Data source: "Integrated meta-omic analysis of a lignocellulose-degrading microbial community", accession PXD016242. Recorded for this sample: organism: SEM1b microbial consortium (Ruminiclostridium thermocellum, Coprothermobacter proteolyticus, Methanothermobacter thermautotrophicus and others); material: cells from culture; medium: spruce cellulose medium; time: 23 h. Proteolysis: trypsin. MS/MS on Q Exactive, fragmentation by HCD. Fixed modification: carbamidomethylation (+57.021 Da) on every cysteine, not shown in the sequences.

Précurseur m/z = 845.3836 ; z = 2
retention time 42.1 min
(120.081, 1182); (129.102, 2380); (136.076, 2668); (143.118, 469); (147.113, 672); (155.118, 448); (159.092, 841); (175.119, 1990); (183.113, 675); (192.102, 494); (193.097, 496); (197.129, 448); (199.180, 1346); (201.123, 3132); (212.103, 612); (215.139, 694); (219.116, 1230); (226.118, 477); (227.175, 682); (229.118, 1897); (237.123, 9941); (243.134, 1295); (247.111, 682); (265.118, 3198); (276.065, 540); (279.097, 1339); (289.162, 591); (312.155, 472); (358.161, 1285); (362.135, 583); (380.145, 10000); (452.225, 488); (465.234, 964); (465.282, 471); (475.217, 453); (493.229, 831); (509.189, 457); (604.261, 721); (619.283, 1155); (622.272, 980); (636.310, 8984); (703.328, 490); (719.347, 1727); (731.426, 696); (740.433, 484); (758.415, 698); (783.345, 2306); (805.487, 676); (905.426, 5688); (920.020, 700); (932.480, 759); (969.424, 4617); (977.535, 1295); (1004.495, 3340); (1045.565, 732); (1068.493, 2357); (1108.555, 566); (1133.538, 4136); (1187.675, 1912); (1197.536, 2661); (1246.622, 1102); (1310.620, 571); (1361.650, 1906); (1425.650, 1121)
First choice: TYDIEVWM[Oxidation]PSYNR
Confidence in the match: secure
PTMs: oxidation on M8
Formula: C76H108N18O24S
Monoisotopic mass: 1688.7505 Da
Precursor mass error: +1.3 ppm
Matched intensity: 80%
Source protein: Serine--tRNA ligase (serS, F4LTB8)
Assignments: 175.119 y1, 289.162 y2, 452.225 y3, 636.310 y5, 783.345 y6, 969.424 y7, 1068.493 y8, 1197.536 y9, 1310.620 y10, 1425.650 y11, 265.118 b2, 380.145 b3, 493.229 b4, 622.272 b5, 619.283 y5-NH3, 719.347 y6-CH4SO, 905.426 y7-CH4SO, 1004.495 y8-CH4SO, 1133.538 y9-CH4SO, 1246.622 y10-CH4SO, 1361.650 y11-CH4SO, 247.111 b2-H2O, 362.135 b3-H2O, 475.217 b4-H2O, 604.261 b5-H2O, 703.328 b6-H2O, 237.123 a2, 465.234 a4, 201.123 int(DI-CO), 215.139 int(IE-CO), 229.118 int(DI), 243.134 int(IE), 279.097 int(YD), 358.161 int(DIE), 136.076 imm Y, 159.092 imm W